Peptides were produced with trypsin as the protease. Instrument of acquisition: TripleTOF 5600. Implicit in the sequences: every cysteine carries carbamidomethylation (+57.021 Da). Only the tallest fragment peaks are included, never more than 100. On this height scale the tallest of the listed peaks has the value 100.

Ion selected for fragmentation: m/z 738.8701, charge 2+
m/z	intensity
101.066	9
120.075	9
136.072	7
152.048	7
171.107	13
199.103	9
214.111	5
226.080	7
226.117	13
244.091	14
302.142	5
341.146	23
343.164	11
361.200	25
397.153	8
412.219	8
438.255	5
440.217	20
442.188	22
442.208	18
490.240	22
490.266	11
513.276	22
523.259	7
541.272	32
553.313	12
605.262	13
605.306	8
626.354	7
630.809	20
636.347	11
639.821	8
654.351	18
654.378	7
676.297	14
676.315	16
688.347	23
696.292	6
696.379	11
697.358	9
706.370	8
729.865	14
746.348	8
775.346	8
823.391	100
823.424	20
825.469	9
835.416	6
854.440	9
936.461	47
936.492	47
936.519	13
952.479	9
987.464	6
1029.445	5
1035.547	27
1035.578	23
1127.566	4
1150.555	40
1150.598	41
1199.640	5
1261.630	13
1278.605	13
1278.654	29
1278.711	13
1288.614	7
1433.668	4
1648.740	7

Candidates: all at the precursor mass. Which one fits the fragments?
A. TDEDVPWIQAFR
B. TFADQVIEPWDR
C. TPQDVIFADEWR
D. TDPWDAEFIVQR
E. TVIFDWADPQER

Pick C, TPQDVIFADEWR.

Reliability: high, 99%
What each peak is: PQD internal at 341.15; QDV internal at 343.16; y2 at 361.20; PQDV internal at 440.22; b4 at 442.19; y3 at 490.24; b5-H2O at 523.26; b5 at 541.27; y4 at 605.26; a6 at 626.35; y10-H2O^2+ at 630.81; b6-H2O at 636.35; y10^2+ at 639.82; b6 at 654.35; y5 at 676.30; y11^2+ at 688.35; parent-H2O^2+ at 729.87; b8-H2O at 854.44; y7 at 936.46; b9 at 987.46; y9 at 1150.56; y10 at 1278.61